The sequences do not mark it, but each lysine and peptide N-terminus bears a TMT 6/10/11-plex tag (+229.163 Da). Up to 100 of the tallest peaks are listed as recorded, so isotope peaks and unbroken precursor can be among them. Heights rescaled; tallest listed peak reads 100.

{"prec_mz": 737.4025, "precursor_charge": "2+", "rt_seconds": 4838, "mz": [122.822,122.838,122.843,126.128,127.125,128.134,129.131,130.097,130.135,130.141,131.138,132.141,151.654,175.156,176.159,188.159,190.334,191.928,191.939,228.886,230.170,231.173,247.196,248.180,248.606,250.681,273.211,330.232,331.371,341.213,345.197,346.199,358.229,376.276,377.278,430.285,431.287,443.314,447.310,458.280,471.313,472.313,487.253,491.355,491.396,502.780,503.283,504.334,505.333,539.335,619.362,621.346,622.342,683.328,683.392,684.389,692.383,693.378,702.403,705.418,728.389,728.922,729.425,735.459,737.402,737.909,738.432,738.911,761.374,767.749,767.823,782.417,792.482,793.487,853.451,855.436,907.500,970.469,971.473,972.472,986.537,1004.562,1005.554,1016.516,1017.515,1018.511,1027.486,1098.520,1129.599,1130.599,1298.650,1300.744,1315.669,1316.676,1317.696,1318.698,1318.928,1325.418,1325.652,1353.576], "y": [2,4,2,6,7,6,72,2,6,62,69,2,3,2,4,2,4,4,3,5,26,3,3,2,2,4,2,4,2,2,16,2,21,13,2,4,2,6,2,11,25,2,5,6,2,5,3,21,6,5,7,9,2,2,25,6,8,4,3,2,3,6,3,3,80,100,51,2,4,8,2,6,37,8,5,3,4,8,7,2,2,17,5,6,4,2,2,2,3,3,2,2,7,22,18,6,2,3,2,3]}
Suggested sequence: DIYAYN[Deamidated]GAK
Certainty: 99%
Elemental formula: C62[13C]8H106N12[15N]2O20 | Matched intensity: 60% | Backbone bonds with an ion: 8 of 8 | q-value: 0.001 | Precursor neutral mass: 1472.790 Da
Marked peaks:
126.13 → reporter ion
127.13 → reporter ion
128.13 → reporter ion
129.13 → reporter ion
130.14 → reporter ion
130.14 → reporter ion
131.14 → reporter ion
132.14 → reporter ion 13C
230.17 → cleaved tag
231.17 → cleaved tag 13C
345.20 → b(1)
346.20 → b(1) 13C
376.28 → y(1)
377.28 → y(1) 13C
430.29 → a(2)
431.29 → a(2) 13C
447.31 → y(2)
458.28 → b(2)
504.33 → y(3)
505.33 → y(3) 13C
619.36 → y(4)
621.35 → b(3)
692.38 → b(4)
728.39 → p-H2O 2+
737.40 → p 2+
737.91 → p 2+ 13C
782.42 → y(5)
853.45 → y(6)
855.44 → b(5)
970.47 → b(6)
971.47 → b(6) 13C
972.47 → b(6) 13C2
1016.52 → y(7)
1017.52 → y(7) 13C
1018.51 → y(7) 13C2
1027.49 → b(7)
1098.52 → b(8)
1129.60 → y(8)
1130.60 → y(8) 13C

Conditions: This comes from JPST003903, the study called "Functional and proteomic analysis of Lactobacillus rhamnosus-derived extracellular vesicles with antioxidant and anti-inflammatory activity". The sample is from Lacticaseibacillus rhamnosus. Conditions of this sample: strain: BS-Pro-8 (KCTC 15876BP); material: bacterial vesicles (extracellular vesicles and cell-derived vesicles, pooled); method: TMT 6-plex, nano-LC C18, Orbitrap Exploris 480; tmt channels: extracellular vesicles and cell-derived vesicles. The peptides come from proteins digested with trypsin. Peptides were fragmented with HCD.